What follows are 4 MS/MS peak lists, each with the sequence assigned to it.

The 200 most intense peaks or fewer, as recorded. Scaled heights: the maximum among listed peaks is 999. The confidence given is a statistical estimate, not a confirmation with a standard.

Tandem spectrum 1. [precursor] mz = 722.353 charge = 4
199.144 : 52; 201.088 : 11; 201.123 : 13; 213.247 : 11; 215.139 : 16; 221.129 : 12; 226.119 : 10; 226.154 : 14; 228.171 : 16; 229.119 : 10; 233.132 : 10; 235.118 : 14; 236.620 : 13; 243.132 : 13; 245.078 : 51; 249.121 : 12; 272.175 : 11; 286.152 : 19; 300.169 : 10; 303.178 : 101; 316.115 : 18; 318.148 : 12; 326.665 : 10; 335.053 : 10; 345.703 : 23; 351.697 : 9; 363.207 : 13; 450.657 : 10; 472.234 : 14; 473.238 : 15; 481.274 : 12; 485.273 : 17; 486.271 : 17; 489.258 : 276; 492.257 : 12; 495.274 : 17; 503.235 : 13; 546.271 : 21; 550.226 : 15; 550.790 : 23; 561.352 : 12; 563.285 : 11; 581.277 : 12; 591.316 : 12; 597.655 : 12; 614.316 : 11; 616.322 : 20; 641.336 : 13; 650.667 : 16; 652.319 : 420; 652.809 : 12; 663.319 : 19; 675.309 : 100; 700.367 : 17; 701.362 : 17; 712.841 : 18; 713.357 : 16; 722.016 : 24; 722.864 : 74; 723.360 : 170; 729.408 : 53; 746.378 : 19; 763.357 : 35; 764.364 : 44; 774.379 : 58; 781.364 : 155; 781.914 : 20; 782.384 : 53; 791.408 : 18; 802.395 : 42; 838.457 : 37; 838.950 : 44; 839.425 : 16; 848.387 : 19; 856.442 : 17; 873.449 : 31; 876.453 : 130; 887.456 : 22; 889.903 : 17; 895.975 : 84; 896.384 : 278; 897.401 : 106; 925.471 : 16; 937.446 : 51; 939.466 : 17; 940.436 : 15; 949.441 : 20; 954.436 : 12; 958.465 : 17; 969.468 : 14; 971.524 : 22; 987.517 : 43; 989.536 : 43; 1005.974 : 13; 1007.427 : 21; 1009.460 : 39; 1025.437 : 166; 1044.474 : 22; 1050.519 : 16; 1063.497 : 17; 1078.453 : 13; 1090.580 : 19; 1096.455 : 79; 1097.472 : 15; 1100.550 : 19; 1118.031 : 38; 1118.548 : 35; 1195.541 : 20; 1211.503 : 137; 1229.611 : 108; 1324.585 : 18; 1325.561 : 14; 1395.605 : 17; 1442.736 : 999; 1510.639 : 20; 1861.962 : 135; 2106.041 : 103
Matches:
1. VVKPHEADLTTGKDALDAEDEYWQR, probability 0.99
Mods: none
Protein's organism: Sordaria macrospora
Fragment assignments:
m/z 199.144: b2+
m/z 201.088: internal EA
m/z 201.123: internal DL-CO
m/z 215.139: internal LT
m/z 226.154: internal KP
m/z 228.171: internal VK
m/z 229.119: internal DL
m/z 235.118: internal PH
m/z 236.620: y3-NH3++
m/z 245.078: internal ED
m/z 272.175: b5-H2O++
m/z 286.152: y2-NH3+
m/z 303.178: y2+
m/z 316.115: internal EAD
m/z 318.148: y4-NH3++
m/z 326.665: y4++
m/z 345.703: b6++
m/z 472.234: y3-NH3+
m/z 486.271: b9-H2O++
m/z 489.258: y3+
m/z 492.257: internal KPHE
m/z 495.274: b9++
m/z 550.226: internal PHEAD
m/z 561.352: b5+
m/z 597.655: b17+++
m/z 616.322: b12-NH3++
m/z 652.319: y4+
m/z 763.357: y5-H2O+
m/z 781.364: y5+
m/z 781.914: b15++
m/z 838.457: b16++
m/z 848.387: y14++
m/z 876.453: b8+
m/z 887.456: b17-NH3++
m/z 889.903: y15-H2O++
m/z 895.975: b17++
m/z 896.384: y6+
m/z 940.436: y16-H2O++
m/z 949.441: y16++
m/z 971.524: b9-H2O+
m/z 989.536: b9+
m/z 1005.974: y17++
m/z 1007.427: y7-H2O+
m/z 1025.437: y7+
m/z 1063.497: y18++
m/z 1078.453: y8-H2O+
m/z 1090.580: b10+
m/z 1096.455: y8+
m/z 1118.031: b21++
m/z 1211.503: y9+
m/z 1324.585: y10+
m/z 1395.605: y11+
m/z 1510.639: y12+
m/z 1861.962: b18+
m/z 2106.041: b20+

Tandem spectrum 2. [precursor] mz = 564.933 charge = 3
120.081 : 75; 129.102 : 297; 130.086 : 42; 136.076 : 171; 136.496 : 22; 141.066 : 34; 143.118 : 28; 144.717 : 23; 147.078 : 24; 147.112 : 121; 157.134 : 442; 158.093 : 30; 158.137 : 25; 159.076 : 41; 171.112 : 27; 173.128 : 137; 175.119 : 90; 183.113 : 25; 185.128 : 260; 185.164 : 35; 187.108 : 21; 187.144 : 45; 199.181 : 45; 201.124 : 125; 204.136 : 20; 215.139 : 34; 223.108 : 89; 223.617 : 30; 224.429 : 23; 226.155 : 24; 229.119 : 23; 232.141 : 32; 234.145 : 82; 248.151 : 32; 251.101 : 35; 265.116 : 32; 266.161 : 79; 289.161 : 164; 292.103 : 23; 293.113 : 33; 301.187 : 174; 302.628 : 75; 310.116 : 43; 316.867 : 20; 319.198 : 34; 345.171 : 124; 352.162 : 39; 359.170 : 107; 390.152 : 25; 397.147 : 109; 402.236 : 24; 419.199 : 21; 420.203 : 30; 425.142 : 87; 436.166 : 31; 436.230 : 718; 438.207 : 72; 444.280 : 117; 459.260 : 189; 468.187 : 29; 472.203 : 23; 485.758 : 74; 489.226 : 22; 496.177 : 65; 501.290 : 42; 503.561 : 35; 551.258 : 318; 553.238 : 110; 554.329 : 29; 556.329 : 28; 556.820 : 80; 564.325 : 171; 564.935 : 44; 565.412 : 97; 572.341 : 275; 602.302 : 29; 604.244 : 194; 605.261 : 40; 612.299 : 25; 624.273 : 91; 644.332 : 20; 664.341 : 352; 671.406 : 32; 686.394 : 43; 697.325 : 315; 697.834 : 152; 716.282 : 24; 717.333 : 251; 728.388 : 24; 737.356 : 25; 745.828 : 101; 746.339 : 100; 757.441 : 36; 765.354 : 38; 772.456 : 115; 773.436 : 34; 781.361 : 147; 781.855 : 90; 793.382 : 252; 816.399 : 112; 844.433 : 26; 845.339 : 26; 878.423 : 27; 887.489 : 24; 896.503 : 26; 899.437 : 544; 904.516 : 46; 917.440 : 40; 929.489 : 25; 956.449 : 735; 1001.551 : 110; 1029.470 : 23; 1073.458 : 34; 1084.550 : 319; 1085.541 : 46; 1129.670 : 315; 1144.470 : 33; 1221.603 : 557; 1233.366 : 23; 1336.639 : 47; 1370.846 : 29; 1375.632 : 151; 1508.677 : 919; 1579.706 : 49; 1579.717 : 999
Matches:
1. LADGDHKYELDFGGR, probability 0.90
Mods: none
Protein's organism: Sordaria macrospora
Fragment assignments:
m/z 120.081: imm(F)
m/z 136.076: imm(Y)
m/z 157.134: a2+
m/z 158.093: y1-NH3+
m/z 158.137: a2+ isotope
m/z 175.119: y1+
m/z 185.128: b2+
m/z 201.124: internal LD-CO
m/z 229.119: internal LD
m/z 232.141: y2+
m/z 265.116: internal YE-CO
m/z 266.161: internal HK
m/z 289.161: y3+
m/z 293.113: internal YE
m/z 310.116: internal GDH
m/z 425.142: internal DGDH
m/z 436.230: y4+
m/z 438.207: internal GDHK
m/z 472.203: b5+
m/z 503.561: y13+++
m/z 551.258: y5+
m/z 564.935: parent+++
m/z 602.302: y10-H2O++
m/z 664.341: y6+
m/z 697.325: y12++
m/z 737.356: b7+
m/z 781.361: y14-H2O++
m/z 793.382: y7+
m/z 956.449: y8+
m/z 1029.470: b9+
m/z 1084.550: y9+
m/z 1221.603: y10+
m/z 1336.639: y11+
m/z 1375.632: y12-H2O+
m/z 1508.677: y13+
m/z 1579.717: y14+

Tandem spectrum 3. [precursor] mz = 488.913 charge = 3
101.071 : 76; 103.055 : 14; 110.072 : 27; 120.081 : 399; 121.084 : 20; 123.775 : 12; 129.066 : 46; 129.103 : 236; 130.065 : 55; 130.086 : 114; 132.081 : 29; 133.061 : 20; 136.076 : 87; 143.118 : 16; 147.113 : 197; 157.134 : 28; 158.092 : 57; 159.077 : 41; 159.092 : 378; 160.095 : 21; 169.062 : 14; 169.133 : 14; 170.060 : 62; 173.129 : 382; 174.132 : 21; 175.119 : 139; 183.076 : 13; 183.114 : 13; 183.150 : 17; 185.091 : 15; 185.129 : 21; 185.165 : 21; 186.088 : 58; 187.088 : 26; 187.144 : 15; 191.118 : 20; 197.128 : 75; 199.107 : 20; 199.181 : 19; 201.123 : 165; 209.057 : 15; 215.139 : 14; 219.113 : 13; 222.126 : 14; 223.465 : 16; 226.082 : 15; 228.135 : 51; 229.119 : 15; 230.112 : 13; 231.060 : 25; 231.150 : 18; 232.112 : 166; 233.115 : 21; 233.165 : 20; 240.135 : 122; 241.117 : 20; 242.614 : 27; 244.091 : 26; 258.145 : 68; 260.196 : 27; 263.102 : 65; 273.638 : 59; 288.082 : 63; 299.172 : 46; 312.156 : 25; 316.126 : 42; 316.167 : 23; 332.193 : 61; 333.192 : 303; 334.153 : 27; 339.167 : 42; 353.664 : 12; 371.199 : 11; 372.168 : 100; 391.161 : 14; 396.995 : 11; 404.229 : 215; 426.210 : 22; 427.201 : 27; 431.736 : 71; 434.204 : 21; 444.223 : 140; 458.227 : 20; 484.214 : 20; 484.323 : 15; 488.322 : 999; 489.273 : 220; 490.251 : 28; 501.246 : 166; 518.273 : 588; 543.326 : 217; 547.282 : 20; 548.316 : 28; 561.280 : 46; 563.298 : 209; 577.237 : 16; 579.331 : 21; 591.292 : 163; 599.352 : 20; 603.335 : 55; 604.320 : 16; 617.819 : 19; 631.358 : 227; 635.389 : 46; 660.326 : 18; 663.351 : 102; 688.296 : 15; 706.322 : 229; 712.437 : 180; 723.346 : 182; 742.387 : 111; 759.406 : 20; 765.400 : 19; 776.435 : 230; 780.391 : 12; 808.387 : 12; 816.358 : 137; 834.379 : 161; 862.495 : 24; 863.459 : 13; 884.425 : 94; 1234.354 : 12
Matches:
1. KEWFDQINAWK, probability 0.99
Mods: none
Protein's organism: Sordaria macrospora
Fragment assignments:
m/z 101.071: imm(Q)
m/z 120.081: imm(F)
m/z 121.084: imm(F) isotope
m/z 129.103: y1-H2O+
m/z 130.086: y1-NH3+
m/z 147.113: y1+
m/z 158.092: internal NA-CO
m/z 159.092: imm(W)
m/z 160.095: imm(W) isotope
m/z 186.088: internal NA
m/z 228.135: internal IN
m/z 240.135: b2-H2O+
m/z 241.117: b2-NH3+
m/z 244.091: internal DQ
m/z 258.145: b2+
m/z 263.102: internal FD
m/z 299.172: internal INA
m/z 316.167: y2-NH3+
m/z 333.192: y2+
m/z 334.153: internal WF
m/z 353.664: b5++
m/z 372.168: internal NAW
m/z 391.161: internal FDQ
m/z 404.229: y3+
m/z 426.210: b3-H2O+
m/z 427.201: b3-NH3+
m/z 444.223: b3+
m/z 501.246: y4-NH3+
m/z 518.273: y4+
m/z 563.298: a4+
m/z 577.237: internal WFDQ
m/z 591.292: b4+
m/z 631.358: y5+
m/z 706.322: b5+
m/z 742.387: y6-NH3+
m/z 834.379: b6+

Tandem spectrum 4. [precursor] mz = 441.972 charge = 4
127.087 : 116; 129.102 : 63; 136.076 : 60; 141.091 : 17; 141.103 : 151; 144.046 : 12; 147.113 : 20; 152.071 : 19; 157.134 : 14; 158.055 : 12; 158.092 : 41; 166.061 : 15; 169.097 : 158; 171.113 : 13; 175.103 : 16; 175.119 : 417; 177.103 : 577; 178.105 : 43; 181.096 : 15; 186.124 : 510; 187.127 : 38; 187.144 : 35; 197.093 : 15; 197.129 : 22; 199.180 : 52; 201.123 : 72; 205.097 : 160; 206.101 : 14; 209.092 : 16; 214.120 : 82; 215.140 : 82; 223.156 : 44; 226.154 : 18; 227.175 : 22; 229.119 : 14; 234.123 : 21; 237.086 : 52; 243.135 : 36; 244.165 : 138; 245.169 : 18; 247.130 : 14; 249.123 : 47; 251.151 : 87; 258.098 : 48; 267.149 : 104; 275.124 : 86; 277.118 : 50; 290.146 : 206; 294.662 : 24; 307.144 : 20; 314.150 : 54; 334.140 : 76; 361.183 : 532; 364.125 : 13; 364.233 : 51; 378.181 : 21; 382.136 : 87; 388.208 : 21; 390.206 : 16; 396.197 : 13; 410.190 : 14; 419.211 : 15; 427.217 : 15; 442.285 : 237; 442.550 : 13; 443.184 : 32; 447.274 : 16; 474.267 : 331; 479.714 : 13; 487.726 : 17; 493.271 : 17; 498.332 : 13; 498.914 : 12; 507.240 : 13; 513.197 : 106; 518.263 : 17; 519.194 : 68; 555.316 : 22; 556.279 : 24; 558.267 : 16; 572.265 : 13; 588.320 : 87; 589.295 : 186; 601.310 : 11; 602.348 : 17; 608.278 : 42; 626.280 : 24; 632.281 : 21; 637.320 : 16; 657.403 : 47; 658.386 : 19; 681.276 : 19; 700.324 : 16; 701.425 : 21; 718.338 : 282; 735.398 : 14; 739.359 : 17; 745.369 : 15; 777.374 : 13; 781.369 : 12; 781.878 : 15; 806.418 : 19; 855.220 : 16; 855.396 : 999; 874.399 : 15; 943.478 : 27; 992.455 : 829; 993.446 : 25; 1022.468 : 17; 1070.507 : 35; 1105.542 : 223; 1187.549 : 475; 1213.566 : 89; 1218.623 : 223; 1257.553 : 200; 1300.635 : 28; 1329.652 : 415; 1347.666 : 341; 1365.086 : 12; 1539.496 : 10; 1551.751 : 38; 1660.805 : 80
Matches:
1. NVGFELLHHEDLADR, probability 0.99
Mods: none
Protein's organism: Sordaria macrospora
Fragment assignments:
m/z 158.092: y1-NH3+
m/z 175.119: y1+
m/z 177.103: internal GF-CO
m/z 178.105: internal GF-CO isotope
m/z 181.096: y3++
m/z 186.124: a2+
m/z 187.127: a2+ isotope
m/z 197.093: b2-NH3+
m/z 199.180: internal LL-CO
m/z 201.123: internal DL-CO
m/z 205.097: internal GF
m/z 206.101: internal GF isotope
m/z 214.120: b2+
m/z 215.140: internal EL-CO
m/z 223.156: internal LH-CO
m/z 227.175: internal LL
m/z 229.119: internal DL
m/z 243.135: internal EL
m/z 247.130: internal HH-CO
m/z 249.123: internal FE-CO
m/z 251.151: internal LH
m/z 275.124: internal HH
m/z 277.118: internal FE
m/z 290.146: y2+
m/z 334.140: internal GFE
m/z 361.183: y3+
m/z 364.125: internal HED-H2O
m/z 364.233: internal LLH
m/z 382.136: internal HED
m/z 388.208: internal LHH
m/z 474.267: y4+
m/z 487.726: y8-H2O++
m/z 498.914: y12+++
m/z 519.194: internal HHED
m/z 572.265: y5-NH3+
m/z 589.295: y5+
m/z 700.324: y6-H2O+
m/z 718.338: y6+
m/z 739.359: y12-NH3++
m/z 855.396: y7+
m/z 992.455: y8+
m/z 1105.542: y9+
m/z 1218.623: y10+
m/z 1329.652: y11-H2O+
m/z 1347.666: y11+
m/z 1551.751: y13+

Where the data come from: Biological source: Sordaria macrospora. Mycelium grown 3 d in liquid BMM; anti-TagRFP-T immunoprecipitation on Protein G Dynabeads; SDS-PAGE, lanes cut into 4 pieces, tryptic in-gel digestion, C18 StageTips; nanoLC C18 94 min gradient, Q Exactive HF, top10 HCD DDA; MaxQuant LFQ. Protease: trypsin. Mass spectrometer used: Q Exactive HF. Multiply charged fragments may be listed at their singly charged m/z, since the data were charge-deconvoluted.